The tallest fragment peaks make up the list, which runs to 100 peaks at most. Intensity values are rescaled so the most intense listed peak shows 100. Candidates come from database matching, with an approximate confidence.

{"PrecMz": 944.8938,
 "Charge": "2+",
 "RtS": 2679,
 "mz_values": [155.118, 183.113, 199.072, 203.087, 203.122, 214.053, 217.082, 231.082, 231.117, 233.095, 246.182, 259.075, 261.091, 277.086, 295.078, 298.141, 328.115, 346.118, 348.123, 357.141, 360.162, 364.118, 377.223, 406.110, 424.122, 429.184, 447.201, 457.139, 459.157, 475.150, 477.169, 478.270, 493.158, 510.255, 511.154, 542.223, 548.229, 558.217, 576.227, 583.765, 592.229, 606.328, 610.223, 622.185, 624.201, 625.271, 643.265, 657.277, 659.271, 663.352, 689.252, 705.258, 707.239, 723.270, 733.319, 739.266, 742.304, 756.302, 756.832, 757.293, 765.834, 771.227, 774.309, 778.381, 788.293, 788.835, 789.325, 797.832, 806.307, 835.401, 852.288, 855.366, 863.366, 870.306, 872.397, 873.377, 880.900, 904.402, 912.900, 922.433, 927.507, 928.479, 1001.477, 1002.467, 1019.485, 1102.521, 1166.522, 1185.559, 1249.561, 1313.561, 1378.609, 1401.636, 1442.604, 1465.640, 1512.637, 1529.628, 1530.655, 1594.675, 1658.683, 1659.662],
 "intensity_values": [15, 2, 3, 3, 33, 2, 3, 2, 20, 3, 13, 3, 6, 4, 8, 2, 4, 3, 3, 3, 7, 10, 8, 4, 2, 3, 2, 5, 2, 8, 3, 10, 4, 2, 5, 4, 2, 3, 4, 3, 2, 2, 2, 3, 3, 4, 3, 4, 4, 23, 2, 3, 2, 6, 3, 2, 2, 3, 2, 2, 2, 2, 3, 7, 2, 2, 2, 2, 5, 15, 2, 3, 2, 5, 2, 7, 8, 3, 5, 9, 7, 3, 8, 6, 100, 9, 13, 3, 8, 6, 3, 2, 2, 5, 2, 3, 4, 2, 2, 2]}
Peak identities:
ion	m/z
y2+	246.182
y3+	377.223
y4+	478.270
y5+	606.328
y6+	663.352
y7+	778.381
y8+	835.401
y9+	922.433
y10+	1019.485
y11+	1166.522
y11++	583.765
y12+	1313.561
y12++	657.277
y13+	1442.604
y14+	1529.628
y15+	1658.683
b2+	231.117
b3+	360.162
b5+	576.227
b6+	723.270
b7+	870.306
y10-H2O+	1001.477
y10-NH3+	1002.467
y11-CH4SO+	1102.521
y12-CH4SO+	1249.561
y13-CH4SO+	1378.609
y14-CH4SO+	1465.640
y15-CH4SO+	1594.675
b4-H2O+	429.184
b5-H2O+	558.217
b6-CH4SO+	659.271
b6-H2O+	705.258
b7-CH4SO+	806.307
b7-H2O+	852.288
a2+	203.122
precursor-CH4SO++	912.900
internal ES-H2O	199.072
internal ES	217.082
internal TM	233.095
internal EM(+15.99)-H2O	259.075
internal ME	261.091
internal EM(+15.99)	277.086
internal M(+15.99)M(+15.99)	295.078
internal MES	348.123
internal PSGD	357.141
internal SEM(+15.99)	364.118
internal EM(+15.99)M(+15.99)-H2O	406.110
internal EM(+15.99)M(+15.99)	424.122
internal MESE	477.169
internal ESEM(+15.99)	493.158
internal SEM(+15.99)M(+15.99)	511.154
internal PSGDGQ	542.223
Peptide call: VMESEM(+15.99)M(+15.99)PSGDGQTMVK (confidence 99%)
Elemental formula: C74H125N19O30S4; Calculated monoisotopic mass: 1887.7723 Da; Share of listed intensity explained: 74%; Observed mass: 1887.773 Da

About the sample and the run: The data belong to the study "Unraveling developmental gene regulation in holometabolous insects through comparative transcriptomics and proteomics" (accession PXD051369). The biological material was derived from Bombyx mori. Cleaved with trypsin. Acquisition details: instrument Orbitrap Exploris 480, fragmentation HCD.